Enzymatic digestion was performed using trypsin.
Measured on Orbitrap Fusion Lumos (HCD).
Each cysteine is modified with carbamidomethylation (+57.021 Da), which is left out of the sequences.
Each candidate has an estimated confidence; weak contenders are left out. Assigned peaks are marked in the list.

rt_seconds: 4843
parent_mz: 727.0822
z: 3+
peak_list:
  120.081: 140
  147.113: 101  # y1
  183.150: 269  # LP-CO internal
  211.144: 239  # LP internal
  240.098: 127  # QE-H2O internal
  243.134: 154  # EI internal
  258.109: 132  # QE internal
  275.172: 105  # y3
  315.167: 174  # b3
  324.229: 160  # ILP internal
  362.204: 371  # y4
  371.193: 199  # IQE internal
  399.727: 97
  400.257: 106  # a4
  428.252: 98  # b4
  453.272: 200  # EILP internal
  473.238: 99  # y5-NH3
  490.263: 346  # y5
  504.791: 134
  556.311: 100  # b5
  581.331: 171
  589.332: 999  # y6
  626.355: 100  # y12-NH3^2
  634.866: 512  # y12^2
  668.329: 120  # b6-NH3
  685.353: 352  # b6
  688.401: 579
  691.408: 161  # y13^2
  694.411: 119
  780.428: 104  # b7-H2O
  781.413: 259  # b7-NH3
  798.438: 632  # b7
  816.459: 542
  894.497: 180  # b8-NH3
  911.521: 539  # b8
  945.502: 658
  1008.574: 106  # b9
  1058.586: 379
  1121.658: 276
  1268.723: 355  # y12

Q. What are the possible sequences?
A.
- ISNIQEILPVLEQIVQSGAK [probable]
- ISNIQEILPLVEQIVQSGAK [outside chance]

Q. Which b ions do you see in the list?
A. b3, b4, b5, b6, b7, b8 and b9.

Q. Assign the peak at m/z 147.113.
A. For m/z 147.113, the assignment is y1: the last residue (K), charge 1+.

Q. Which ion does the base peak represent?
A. m/z 589.332 represents y6, namely the last 6 residues (VQSGAK), charge 1+.

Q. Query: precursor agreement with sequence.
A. Calc. m/z 727.0826, error -0.6 ppm.